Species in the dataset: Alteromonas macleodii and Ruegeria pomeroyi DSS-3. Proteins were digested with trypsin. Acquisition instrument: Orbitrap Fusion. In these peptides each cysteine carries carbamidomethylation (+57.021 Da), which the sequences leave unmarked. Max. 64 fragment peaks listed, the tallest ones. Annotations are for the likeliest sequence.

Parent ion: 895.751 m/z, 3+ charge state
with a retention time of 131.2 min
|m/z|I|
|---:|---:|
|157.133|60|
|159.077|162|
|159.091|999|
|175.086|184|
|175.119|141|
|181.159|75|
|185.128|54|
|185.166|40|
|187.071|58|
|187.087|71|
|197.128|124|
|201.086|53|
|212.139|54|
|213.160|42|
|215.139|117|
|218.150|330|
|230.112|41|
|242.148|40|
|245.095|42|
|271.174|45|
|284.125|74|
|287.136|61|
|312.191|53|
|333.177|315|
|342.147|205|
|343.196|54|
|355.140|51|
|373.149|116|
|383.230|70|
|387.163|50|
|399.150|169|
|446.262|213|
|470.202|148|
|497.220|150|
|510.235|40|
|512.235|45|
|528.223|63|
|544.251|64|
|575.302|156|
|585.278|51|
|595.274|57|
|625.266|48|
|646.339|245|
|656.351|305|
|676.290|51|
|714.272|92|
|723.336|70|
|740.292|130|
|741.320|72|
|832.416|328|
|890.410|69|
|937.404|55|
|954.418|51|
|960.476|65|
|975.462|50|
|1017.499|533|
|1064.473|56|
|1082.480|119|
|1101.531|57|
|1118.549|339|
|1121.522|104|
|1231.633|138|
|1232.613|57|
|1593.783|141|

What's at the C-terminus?
K, that is, lysine.

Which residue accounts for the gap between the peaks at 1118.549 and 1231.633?
Gap: 113.084 | Match: leucine or isoleucine (L/I) | Residue mass: 113.084

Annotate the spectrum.
218.15 y2 +AK, 333.18 y3 +D, 446.26 y4 +I, 575.30 y5 +E, 646.34 y6 +A, 832.42 y7 +W, 960.48 y8 +Q, 1017.50 y9 +G, 1118.55 y10 +T, 1231.63 y11 +L, 187.07 b2 +AD, 373.15 b3 +W, 470.20 b4 +P, 1101.53 y10-17, 355.14 b3-18, 159.08 a2, 157.13 internal AL-28, 185.13 internal AL, 197.13 internal LT-18, 201.09 internal AE, 215.14 internal LT, 230.11 internal TGA, 242.15 internal GAL, 245.10 internal PM[Oxidation], 284.13 internal PAD, 287.14 internal TGQ, 342.15 internal PPM[Oxidation], 343.20 internal LTGA, 387.16 internal WAE, 399.15 internal PADD, 510.24 internal PPM[Oxidation]PA, 512.24 internal PADDL, 625.27 internal PPM[Oxidation]PAD, 159.09 Imm-W

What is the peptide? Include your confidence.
{"ADWPPM[Oxidation]PADDLTGALTGQWAEIDAK": "almost certain"}

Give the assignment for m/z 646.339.
m/z 646.339 is identified as y6, representing the last 6 residues (AEIDAK), charge 1+.

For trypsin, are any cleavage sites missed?
Missed sites: 0.